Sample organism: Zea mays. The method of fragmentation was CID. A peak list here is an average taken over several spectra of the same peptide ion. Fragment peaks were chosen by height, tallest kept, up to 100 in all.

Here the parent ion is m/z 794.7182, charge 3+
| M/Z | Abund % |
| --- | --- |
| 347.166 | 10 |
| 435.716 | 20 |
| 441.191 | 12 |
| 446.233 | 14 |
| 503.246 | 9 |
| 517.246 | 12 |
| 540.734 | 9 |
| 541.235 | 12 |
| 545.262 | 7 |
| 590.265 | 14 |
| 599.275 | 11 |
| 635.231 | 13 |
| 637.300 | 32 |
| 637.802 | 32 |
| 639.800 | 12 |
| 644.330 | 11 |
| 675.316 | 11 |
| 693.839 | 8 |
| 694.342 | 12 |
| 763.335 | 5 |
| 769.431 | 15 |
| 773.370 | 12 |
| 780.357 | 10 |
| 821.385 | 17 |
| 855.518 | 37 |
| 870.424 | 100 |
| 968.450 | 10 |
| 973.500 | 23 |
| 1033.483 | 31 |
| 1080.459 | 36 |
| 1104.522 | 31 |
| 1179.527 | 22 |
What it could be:
- FAGAVGNYNADVVAYPEVDWPK | 99%
Calculated mass: 2381.1328 Da; Share of listed intensity explained: 55%; Backbone bonds with an ion: 11 of 21; Order not fixed by the main ion series: F1-A4, G6-Y8, N9-D11, D19-K22
Marked peaks: y7 870.424, b11 1080.459, y9 1104.522, y8 1033.483, b12 1179.527, y7 2+ 435.716, b5 446.233, PEVD internal 441.191, y6 773.370, y8 2+ 517.246, y5 644.330, b8 780.357, b4 347.166, y4 545.262, b8-NH3 763.335